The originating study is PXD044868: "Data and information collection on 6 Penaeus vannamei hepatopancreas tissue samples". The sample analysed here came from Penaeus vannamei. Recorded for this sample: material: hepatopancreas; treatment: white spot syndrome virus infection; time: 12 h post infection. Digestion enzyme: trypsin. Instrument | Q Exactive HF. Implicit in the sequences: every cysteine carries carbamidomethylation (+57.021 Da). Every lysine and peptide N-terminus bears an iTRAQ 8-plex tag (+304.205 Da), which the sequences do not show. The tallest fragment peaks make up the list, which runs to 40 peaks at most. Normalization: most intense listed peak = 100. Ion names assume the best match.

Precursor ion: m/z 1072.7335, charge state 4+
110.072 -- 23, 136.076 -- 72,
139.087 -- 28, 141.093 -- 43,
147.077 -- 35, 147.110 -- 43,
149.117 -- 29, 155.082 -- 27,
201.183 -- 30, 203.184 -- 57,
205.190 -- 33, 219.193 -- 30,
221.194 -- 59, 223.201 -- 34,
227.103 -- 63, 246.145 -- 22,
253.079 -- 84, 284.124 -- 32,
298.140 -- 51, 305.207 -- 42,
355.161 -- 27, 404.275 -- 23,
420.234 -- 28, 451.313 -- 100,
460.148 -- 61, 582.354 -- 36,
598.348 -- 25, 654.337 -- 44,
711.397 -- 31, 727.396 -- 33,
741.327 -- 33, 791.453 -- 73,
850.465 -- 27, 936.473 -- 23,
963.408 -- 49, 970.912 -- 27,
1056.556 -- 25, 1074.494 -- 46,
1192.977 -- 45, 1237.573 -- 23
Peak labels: {"451.313": "y(1) +K", "598.348": "y(2) +M(+15.99)", "727.396": "y(3) +E", "1056.556": "y(6) +SEI", "420.234": "b(1) +N(+0.98)", "1237.573": "b(7)", "284.124": "GPE internal", "298.140": "PEA internal", "355.161": "AGPE internal", "460.148": "PCSD internal", "110.072": "imm(H)", "136.076": "imm(Y)"}
Peptide: N(+0.98)WGHHWNENGASDNPCSDIYAGPEAFSEIEM(+15.99)K (confidence 20%); or NWGHHWNEN(+0.98)GASDNPCSDIYAGPEAFSEIEM(+15.99)K (confidence 15%); or NWGHHWN(+0.98)ENGASDNPCSDIYAGPEAFSEIEM(+15.99)K (confidence 10%); or another sequence or form (confidence 55%)
Too few site-determining ions to place the modification firmly.
Neutral mass: 4286.905 Da